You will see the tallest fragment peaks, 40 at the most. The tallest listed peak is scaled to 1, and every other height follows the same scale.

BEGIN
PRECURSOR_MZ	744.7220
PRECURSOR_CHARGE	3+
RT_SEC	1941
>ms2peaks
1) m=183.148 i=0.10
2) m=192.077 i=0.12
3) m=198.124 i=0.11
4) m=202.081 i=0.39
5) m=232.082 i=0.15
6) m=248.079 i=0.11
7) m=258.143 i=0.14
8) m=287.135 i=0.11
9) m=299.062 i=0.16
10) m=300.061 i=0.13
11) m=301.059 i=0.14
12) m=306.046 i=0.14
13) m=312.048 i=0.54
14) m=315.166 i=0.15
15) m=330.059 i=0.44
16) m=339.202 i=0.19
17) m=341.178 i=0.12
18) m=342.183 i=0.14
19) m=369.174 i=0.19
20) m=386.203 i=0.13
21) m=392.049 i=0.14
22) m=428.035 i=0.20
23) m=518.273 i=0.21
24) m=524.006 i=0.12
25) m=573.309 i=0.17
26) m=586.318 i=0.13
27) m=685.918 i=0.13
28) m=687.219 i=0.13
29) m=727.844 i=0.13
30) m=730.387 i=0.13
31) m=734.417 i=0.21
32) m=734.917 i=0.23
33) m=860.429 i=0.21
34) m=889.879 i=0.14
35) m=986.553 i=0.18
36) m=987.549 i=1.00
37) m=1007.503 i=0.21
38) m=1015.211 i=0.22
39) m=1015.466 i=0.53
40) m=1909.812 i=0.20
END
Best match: SNLVGM[Oxidation]GVLPLQFVQDGWQK [probable, 90%]
Modified residues: oxidation on M6
Monoisotopic mass: 2231.1409 Da
Precursor error: +1.5 ppm
Matched intensity: 16%
Bond coverage: 5 of 19
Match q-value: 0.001
Protein's organism: Caulobacter vibrioides
Observed mass: 2231.144 Da
Annotation:
518.273: y_4
860.429: y_7
1007.503: y_8
202.081: b_2
315.166: b_3
258.143: y_2-NH3

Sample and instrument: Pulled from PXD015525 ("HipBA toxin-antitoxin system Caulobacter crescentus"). Sample from Caulobacter vibrioides NA1000. Sample conditions: strain: NA1000; material: cells; genotype: wild type; time: exponential phase; medium: PYE; extract: SCX fraction, IMAC phosphopeptide enrichment. Peptides were generated by digestion with trypsin. Setup: Q Exactive, HCD.